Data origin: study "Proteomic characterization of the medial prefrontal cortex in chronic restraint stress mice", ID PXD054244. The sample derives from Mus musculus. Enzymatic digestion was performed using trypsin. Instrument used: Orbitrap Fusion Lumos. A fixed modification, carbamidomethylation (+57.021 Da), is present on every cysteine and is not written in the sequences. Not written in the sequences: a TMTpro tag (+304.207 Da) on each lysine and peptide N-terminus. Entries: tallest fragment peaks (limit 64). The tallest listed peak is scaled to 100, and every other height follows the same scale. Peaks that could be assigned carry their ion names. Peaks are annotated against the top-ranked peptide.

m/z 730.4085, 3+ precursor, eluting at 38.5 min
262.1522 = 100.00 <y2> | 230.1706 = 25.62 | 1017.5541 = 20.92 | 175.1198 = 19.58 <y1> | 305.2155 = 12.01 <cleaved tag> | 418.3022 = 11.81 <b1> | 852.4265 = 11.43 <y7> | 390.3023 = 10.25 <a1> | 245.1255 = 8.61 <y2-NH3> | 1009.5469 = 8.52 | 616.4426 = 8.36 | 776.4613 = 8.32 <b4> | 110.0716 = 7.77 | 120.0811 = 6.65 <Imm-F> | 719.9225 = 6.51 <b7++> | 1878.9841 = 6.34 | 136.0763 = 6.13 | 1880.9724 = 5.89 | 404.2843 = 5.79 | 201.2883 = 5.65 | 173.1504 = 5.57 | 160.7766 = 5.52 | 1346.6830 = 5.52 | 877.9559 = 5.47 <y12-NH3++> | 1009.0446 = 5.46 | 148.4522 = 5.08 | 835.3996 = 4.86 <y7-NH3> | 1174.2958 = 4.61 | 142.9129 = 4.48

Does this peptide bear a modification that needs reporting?
No, none to report.

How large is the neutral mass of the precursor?
2188.204 Da, from (m/z − 1.00728) × 3.

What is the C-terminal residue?
Arginine, symbol R.

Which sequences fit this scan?
LQTEKETLFNDSR (confidence 99%)

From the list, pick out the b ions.
b1, b4 and b7.

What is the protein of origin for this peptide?
GRIP1-associated protein 1 (Gripap1, Q8VD04), residues 241 to 253.

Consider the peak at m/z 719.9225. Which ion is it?
The ion at m/z 719.9225 is b7++, corresponding to the first 7 residues (LQTEKET), charge 2+.

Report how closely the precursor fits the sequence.
The theoretical value, m/z 730.4068, yields a relative error of +2.4 ppm.